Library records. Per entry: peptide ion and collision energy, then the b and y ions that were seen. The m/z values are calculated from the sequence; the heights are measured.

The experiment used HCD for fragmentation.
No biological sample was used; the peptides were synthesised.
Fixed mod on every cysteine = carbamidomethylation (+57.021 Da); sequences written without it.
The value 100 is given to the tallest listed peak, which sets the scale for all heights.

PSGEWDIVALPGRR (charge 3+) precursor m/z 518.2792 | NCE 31
785.346 2 <b7>
728.389 100 <y13^2>
684.873 44 <y12^2>
672.262 4 <b6>
669.415 3 <y6>
656.362 5 <y11^2>
591.841 15 <y10^2>
498.801 5 <y9^2>
485.294 11 <y4>
441.288 17 <y8^2>
384.746 2 <y7^2>
371.156 4 <b4>
243.151 3 <y4^2>
242.114 2 <b3>
185.092 11 <b2>
175.119 6 <y1>

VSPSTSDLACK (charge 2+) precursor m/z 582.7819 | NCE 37
1065.488 4 <y10>
978.456 29 <y9>
881.403 100 <y8>
794.371 61 <y7>
693.324 39 <y6>
606.292 19 <y5>
533.248 4 <y10^2>
491.265 39 <y4>
489.732 61 <y9^2>
441.205 1 <y8^2>
397.689 1 <y7^2>
378.181 43 <y3>
371.193 1 <b4>
347.165 1 <y6^2>
307.143 71 <y2>
284.160 1 <b3>
187.108 26 <b2>
147.113 14 <y1>

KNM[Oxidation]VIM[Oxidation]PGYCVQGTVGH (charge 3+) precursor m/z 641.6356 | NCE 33
1174.531 3 <y11>
1066.506 3 <b9>
1020.457 2 <y9>
903.443 4 <b8>
857.393 8 <y8>
749.368 16 <b6>
697.363 8 <y7>
613.772 1 <b10^2>
602.333 15 <b5>
598.294 5 <y6>
587.769 5 <y11^2>
489.249 9 <b4>
470.236 11 <y5>
452.225 5 <b8^2>
429.200 2 <y8^2>
413.214 2 <y4>
390.181 2 <b3>
375.188 13 <b6^2>
312.167 7 <y3>
301.670 4 <b5^2>
213.098 20 <y2>
156.077 100 <y1>

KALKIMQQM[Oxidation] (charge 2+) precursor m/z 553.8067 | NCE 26
978.511 47 <y8>
941.560 46 <b8>
907.474 38 <y7>
813.502 38 <b7>
794.390 21 <y6>
685.443 24 <b6>
666.295 18 <y5>
554.402 36 <b5>
553.211 33 <y4>
471.284 14 <b8^2>
441.318 26 <b4>
422.170 20 <y3>
407.254 2 <b7^2>
313.223 15 <b3>
294.112 41 <y2>
200.139 10 <b2>
166.053 100 <y1>

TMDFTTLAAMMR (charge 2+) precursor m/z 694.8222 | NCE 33
1156.549 100 <y10>
1041.522 48 <y9>
894.454 84 <y8>
793.406 66 <y7>
692.358 39 <y6>
596.238 1 <b5>
579.274 55 <y5>
508.237 25 <y4>
495.191 4 <b4>
437.200 12 <y3>
348.122 62 <b3>
306.159 6 <y2>
233.095 30 <b2>
175.119 15 <y1>

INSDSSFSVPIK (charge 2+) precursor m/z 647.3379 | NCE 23
1180.584 24 <y11>
1147.563 1 <b11>
1066.542 89 <y10>
1034.479 1 <b10>
979.509 19 <y9>
937.426 7 <b9>
864.483 26 <y8>
838.358 1 <b8>
777.451 17 <y7>
751.326 2 <b7>
690.419 14 <y6>
604.257 2 <b6>
590.796 13 <y11^2>
543.350 14 <y5>
533.774 2 <y10^2>
517.225 4 <b5>
456.318 10 <y4>
432.745 1 <y8^2>
430.193 9 <b4>
357.250 100 <y3>
315.166 13 <b3>
260.197 3 <y2>
228.134 76 <b2>
147.113 9 <y1>

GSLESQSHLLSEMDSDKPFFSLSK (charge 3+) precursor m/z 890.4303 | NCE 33
1401.672 11 <y12>
1270.631 15 <y11>
1155.604 17 <y10>
1098.536 8 <y19^2>
1068.572 9 <y9>
1052.537 19 <b10>
990.990 10 <y17^2>
953.545 19 <y8>
939.453 22 <b9>
922.461 10 <y16^2>
865.919 7 <y15^2>
825.451 100 <y7>
809.377 14 <y14^2>
728.398 8 <y6>
701.340 14 <y12^2>
581.329 21 <y5>
578.306 9 <y10^2>
477.276 11 <y8^2>
474.219 6 <b5>
434.261 26 <y4>
413.229 5 <y7^2>
387.187 13 <b4>
347.229 20 <y3>
258.145 28 <b3>
234.145 61 <y2>
147.113 33 <y1>
145.061 16 <b2>

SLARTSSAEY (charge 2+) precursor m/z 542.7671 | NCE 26
903.453 100 <b9>
884.411 16 <y8>
813.374 2 <y7>
774.410 55 <b8>
657.273 1 <y6>
616.341 6 <b6>
529.309 2 <b5>
469.193 1 <y4>
452.230 12 <b9^2>
428.262 3 <b4>
387.709 4 <b8^2>
382.161 1 <y3>
352.190 1 <b7^2>
311.124 6 <y2>
272.160 1 <b3>
201.123 8 <b2>
182.081 62 <y1>

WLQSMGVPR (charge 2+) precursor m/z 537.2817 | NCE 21
887.477 13 <y8>
802.392 9 <b7>
774.393 100 <y7>
646.334 44 <y6>
559.302 11 <y5>
515.261 5 <b4>
444.242 3 <y8^2>
428.262 18 <y4>
387.700 15 <y7^2>
371.240 3 <y3>
300.171 48 <b2>
272.172 75 <y2>
175.119 3 <y1>

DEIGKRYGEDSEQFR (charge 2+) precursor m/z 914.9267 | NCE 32
1379.607 4 <b12>
1163.533 29 <b10>
1130.475 16 <y9>
1048.506 9 <b9>
967.412 11 <y8>
919.463 4 <b8>
910.390 3 <y7>
862.442 1 <b7>
857.413 100 <y14^2>
827.871 2 <b14^2>
792.892 49 <y13^2>
781.348 10 <y6>
754.337 6 <b13^2>
736.350 6 <y12^2>
707.839 4 <y11^2>
699.378 5 <b6>
690.307 3 <b12^2>
666.321 62 <y5>
643.792 5 <y10^2>
582.270 2 <b10^2>
579.289 3 <y4>
450.246 17 <y3>
358.161 2 <b3>
322.187 5 <y2>
245.077 17 <b2>
175.119 25 <y1>

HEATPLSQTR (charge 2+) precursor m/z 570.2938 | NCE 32
1002.521 59 <y9>
965.469 13 <b9>
873.479 100 <y8>
864.421 31 <b8>
802.442 19 <y7>
701.394 59 <y6>
604.341 4 <y5>
491.257 7 <y4>
439.194 9 <b4>
338.146 11 <b3>
267.109 50 <b2>
175.119 15 <y1>

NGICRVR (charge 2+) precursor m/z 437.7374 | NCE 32
700.356 20 <b6>
601.287 41 <b5>
590.319 29 <y4>
380.716 39 <y6^2>
352.205 17 <y5^2>
285.156 31 <b3>
274.187 32 <y2>
175.119 100 <y1>
172.072 82 <b2>

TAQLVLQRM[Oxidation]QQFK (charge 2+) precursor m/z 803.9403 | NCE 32
1460.768 3 <b12>
1313.699 18 <b11>
1306.730 17 <y10>
1193.646 28 <y9>
1185.641 11 <b10>
1094.578 52 <y8>
1057.582 8 <b9>
981.493 30 <y7>
910.547 19 <b8>
853.435 17 <y6>
753.417 13 <y12^2>
717.898 30 <y11^2>
697.334 5 <y5>
657.353 17 <b11^2>
653.869 16 <y10^2>
626.387 13 <b6>
597.327 5 <y9^2>
593.324 3 <b10^2>
550.298 4 <y4>
547.792 3 <y8^2>
513.303 38 <b5>
422.240 12 <y3>
414.235 67 <b4>
301.151 100 <b3>
294.181 49 <y2>
173.092 27 <b2>
147.113 17 <y1>